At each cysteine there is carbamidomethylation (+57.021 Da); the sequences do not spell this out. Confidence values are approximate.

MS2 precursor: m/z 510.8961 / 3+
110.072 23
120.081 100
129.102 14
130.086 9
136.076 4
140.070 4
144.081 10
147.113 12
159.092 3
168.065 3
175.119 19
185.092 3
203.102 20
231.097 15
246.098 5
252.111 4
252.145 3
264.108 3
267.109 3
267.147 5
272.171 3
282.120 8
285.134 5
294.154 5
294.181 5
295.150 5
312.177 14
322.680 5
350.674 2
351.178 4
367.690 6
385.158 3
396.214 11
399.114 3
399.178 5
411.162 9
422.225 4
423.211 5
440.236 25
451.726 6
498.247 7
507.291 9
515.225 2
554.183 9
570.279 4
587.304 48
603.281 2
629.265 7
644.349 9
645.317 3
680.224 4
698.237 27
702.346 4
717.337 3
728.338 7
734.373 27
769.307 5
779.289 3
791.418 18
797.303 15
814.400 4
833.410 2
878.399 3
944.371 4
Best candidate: GSHEN[Deamidated]GDVFFQHR (fairly high)
Modifications: deamidation on N5
Theoretical neutral mass: 1529.6648 Da
Matched intensity: 59%
Bond coverage: 8 of 12
Order taken from the database: G1-H3, N5-D7
Marked peaks: imm H (110.072), imm F (120.081), y1 (175.119), b3-H2O (264.108), internal HE (267.109), b3 (282.120), y4^2+ (294.154), y2-NH3 (295.150), y2 (312.177), y5^2+ (367.690), b4 (411.162), y3-H2O (422.225), y3-NH3 (423.211), y3 (440.236), y4-NH3 (570.279), y4 (587.304), b7-H2O (680.224), b7 (698.237), y5 (734.373), a8 (769.307), b8-H2O (779.289), b8 (797.303), b9 (944.371)

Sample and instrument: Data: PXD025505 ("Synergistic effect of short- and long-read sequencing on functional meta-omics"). The sample: organism: human gut metagenome; material: feces; clinical group: healthy; extract: protein fraction from sequential DNA/RNA/protein extraction, in-gel tryptic digest. The digest was prepared with trypsin. The spectra were recorded on Q Exactive HF.